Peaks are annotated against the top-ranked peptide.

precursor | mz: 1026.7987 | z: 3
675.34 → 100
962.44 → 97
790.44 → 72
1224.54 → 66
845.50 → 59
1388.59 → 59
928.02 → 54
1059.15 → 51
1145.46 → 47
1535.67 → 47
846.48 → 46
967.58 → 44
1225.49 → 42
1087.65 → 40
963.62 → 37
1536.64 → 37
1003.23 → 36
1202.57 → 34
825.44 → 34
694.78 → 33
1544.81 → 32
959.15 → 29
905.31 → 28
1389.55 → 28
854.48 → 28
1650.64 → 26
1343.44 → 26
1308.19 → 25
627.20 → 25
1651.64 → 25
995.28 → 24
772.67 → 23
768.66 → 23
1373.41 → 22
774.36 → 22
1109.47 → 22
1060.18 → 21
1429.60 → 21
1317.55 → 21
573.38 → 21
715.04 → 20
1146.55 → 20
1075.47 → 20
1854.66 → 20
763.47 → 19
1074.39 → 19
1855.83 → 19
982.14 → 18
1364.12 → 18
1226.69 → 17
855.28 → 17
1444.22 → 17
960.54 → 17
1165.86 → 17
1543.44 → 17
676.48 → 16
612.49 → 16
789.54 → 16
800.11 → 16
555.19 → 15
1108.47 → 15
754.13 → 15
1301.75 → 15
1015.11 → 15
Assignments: 675.34 is y(4), 790.44 is y(5) +D, 905.31 is y(6) +D, 962.44 is y(7) +G, 1109.47 is y(8) +F, 555.19 is y(8)^2, 1224.54 is y(9) +D, 715.04 is y(11)^2 +GF, 772.67 is y(12)^2 +D, 967.58 is y(16)^2, 1003.23 is y(17)^2 +A, 1308.19 is y(23)^2, 627.20 is b(3) +[TMT6plex]-YAY, 774.36 is b(4) +F, 1074.39 is b(8), 573.38 is b(9)^2 +A, 1317.55 is b(11) +GD, 1388.59 is b(12) +A, 694.78 is b(12)^2, 1535.67 is b(13) +F, 768.66 is b(13)^2, 1650.64 is b(14) +D, 854.48 is b(15)^2 +G, 1854.66 is b(16) +F, 928.02 is b(16)^2, 1059.15 is b(18)^2 +DF, 1087.65 is b(19)^2 +G, 763.47 is y(12)-H2O^2, 1108.47 is y(20)-H2O^2, 845.50 is b(5) or b(15)-H2O^2, 1145.46 is b(9) or b(20)^2, 1202.57 is b(10) or b(21)^2, 676.48 is y(4)+i, 963.62 is y(7)+i, 1225.49 is y(9)+i, 1389.55 is b(12)+i, 1536.64 is b(13)+i, 1651.64 is b(14)+i, 1855.83 is b(16)+i
Likeliest peptide: [TMT6plex]-YAYFAGGDAGDAFDGFDFGDDPSDK[TMT6plex]
Estimated probability: 0.99
Elemental formula: C134[13C]8H190N28[15N]2O47
Error: +4.3 ppm
Matched intensity: 73%
From protein: Fibrinogen gamma chain (FGG, P02679)
Protein's organism: Homo sapiens
Measured neutral mass: 3077.374 Da
Cleavage: one end was not made by the enzyme
Residues whose order the peaks leave open: Y1-A2, A5-D8, G10-D11, P22-K25

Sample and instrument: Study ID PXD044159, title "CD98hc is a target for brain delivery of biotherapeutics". Taxonomy: Homo sapiens. Enzymatic digestion was performed using trypsin. Acquired on Orbitrap Fusion with CID. Expect fragment mass errors of up to 0.5 m/z.